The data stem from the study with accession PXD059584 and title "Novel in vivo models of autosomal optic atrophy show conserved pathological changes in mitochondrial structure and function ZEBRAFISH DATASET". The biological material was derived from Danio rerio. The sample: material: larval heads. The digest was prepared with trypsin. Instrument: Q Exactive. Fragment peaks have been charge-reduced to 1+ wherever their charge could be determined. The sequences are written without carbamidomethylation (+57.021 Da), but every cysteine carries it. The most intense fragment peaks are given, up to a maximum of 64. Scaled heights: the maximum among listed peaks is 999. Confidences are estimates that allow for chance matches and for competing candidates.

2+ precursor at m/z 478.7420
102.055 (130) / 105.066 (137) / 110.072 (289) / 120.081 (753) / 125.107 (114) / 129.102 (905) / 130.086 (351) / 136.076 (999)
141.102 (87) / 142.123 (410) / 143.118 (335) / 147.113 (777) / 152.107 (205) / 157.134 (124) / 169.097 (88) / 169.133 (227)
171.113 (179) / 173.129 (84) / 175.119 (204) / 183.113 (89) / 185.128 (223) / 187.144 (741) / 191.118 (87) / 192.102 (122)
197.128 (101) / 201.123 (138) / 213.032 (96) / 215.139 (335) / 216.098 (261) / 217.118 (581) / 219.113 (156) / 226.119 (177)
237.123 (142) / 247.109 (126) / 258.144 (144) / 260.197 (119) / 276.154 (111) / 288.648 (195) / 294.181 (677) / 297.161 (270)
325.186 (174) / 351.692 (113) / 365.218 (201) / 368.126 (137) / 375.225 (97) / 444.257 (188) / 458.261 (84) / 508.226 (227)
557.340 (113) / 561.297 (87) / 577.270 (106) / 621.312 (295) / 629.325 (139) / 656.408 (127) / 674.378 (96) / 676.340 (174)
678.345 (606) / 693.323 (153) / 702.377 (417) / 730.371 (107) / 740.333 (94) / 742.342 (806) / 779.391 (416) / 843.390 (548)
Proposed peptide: LTGYM(+15.99)VEK, 50% or ITGYM(+15.99)VEK, 50%
I/L variants: identical fragment masses.
Precursor neutral mass: 955.469 Da
Matched peaks for the first candidate: E immonium (102.06), y1-H2O (129.10), y1-NH3 (130.09), Y immonium (136.08), y1 (147.11), a2 (187.14), b2-H2O (197.13), b2 (215.14), y2-H2O (258.14), y2 (276.15), internal-GYM(+15.99) (368.13), y3 (375.23), y4-CH4SO (458.26), y6-CH4SO (678.35), y6 (742.34), y7-CH4SO (779.39), y7 (843.39)